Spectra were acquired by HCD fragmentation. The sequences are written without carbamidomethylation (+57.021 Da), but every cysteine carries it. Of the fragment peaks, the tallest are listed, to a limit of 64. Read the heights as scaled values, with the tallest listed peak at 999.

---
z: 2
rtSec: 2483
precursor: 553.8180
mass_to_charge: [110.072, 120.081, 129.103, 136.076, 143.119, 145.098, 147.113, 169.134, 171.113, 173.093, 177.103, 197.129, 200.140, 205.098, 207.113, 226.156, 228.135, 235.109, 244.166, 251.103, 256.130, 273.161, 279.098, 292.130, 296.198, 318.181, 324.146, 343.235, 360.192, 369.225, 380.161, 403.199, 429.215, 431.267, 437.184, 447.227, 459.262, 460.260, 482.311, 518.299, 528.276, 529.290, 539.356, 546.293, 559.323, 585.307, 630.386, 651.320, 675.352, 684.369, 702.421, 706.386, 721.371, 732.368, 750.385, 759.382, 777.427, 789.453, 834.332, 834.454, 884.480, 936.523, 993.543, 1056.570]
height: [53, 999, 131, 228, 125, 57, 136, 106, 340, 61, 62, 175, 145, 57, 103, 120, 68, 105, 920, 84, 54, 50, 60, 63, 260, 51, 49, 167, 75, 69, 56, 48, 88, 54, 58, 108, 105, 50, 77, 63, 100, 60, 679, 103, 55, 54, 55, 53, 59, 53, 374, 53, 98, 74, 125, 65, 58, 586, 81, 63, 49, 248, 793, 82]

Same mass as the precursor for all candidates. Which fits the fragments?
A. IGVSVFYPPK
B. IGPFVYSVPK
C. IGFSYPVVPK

C, namely IGFSYPVVPK.

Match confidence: confident
Labelled peaks:
y1 147.113
y2 244.166
y3 343.235
y5 539.356
y6 702.421
y7 789.453
y8 936.523
y9 993.543
b2 171.113
b3 318.181
y1-18 129.103
y2-18 226.156
a2 143.119
internal PV-28 169.134
internal GF-28 177.103
internal PV 197.129
internal GF 205.098
internal FS-28 207.113
internal FS 235.109
internal SY 251.103
internal GFS 292.130
internal PVV 296.198
internal YPV 360.192
internal SYPV 447.227
internal YPVV 459.262
Imm-F 120.081
Imm-Y 136.076